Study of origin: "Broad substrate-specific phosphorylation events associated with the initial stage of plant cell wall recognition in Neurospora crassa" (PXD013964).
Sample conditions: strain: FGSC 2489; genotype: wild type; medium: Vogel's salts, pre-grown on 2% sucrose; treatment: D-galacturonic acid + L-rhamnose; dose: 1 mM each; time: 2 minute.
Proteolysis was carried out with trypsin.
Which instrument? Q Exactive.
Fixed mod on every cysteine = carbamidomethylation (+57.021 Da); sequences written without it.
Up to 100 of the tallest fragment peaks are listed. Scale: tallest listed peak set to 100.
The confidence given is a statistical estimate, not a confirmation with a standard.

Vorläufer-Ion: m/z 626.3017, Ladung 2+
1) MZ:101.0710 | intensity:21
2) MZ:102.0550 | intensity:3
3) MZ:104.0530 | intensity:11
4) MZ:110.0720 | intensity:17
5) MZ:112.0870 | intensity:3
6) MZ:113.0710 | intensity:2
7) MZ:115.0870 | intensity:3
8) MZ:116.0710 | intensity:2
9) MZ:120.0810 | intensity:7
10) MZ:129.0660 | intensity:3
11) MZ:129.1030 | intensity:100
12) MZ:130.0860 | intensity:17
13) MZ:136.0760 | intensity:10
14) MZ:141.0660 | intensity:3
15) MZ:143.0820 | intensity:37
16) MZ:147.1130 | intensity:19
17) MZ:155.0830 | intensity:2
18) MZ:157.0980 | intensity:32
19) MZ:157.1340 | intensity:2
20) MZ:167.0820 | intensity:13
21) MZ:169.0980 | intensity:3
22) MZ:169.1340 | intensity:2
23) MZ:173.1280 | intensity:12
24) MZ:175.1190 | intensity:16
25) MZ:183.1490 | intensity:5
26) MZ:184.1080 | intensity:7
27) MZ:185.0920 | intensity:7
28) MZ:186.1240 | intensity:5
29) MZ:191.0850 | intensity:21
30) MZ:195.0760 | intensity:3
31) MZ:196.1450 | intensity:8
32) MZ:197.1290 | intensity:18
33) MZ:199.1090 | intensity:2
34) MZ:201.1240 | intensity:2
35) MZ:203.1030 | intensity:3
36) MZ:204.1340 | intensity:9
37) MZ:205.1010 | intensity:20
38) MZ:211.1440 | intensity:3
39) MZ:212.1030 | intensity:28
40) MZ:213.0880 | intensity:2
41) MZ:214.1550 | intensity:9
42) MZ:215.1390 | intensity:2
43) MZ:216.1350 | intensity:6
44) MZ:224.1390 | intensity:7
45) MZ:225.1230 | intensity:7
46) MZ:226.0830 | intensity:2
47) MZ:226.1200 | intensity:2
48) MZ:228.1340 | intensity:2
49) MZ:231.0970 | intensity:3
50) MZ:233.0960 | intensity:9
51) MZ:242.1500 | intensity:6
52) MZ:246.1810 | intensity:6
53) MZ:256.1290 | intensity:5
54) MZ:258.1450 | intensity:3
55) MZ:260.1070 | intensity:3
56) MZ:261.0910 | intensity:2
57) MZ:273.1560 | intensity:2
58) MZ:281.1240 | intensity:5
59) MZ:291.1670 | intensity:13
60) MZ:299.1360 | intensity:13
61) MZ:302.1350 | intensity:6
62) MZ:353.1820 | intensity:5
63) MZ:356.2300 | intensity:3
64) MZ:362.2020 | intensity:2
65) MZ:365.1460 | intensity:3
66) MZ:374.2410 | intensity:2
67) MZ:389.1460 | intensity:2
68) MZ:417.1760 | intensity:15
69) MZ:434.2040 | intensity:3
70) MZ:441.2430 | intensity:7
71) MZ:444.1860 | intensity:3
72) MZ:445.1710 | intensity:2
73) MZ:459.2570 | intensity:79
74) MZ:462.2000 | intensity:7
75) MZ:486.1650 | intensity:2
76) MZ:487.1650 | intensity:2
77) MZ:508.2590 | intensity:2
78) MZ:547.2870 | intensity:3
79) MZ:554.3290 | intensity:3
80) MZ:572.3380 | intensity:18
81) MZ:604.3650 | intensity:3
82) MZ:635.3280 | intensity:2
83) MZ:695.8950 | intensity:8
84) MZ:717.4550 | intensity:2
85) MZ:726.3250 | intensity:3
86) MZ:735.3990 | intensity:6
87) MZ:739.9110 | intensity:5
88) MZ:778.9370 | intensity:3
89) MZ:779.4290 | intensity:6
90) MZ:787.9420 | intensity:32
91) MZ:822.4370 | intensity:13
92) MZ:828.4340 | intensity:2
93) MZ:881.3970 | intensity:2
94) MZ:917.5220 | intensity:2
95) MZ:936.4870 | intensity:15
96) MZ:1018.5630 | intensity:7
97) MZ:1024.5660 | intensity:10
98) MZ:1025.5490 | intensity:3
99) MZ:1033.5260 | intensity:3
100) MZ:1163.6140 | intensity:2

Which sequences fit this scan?
1. SMPNSYLPASGK (confidence 0.90)

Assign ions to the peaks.
147.1130 y1, 204.1340 y2, 291.1670 y3, 362.2020 y4, 459.2570 y5, 572.3380 y6, 735.3990 y7, 822.4370 y8, 936.4870 y9, 1033.5260 y10, 129.1030 y1-H2O, 130.0860 y1-NH3, 186.1240 y2-H2O, 273.1560 y3-H2O, 441.2430 y5-H2O, 554.3290 y6-H2O, 508.2590 y10-H2O(2+), 191.0850 a2, 256.1290 internal PAS, 281.1240 internal PNS-H2O, 299.1360 internal PNS, 365.1460 internal NSY, 462.2000 internal PNSY, 104.0530 imm(M), 136.0760 imm(Y)

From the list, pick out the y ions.
y1, y2, y3, y4, y5, y6, y7, y8, y9 and y10.

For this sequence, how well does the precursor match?
Theoretical m/z = 626.3055, thus error = -6.1 ppm.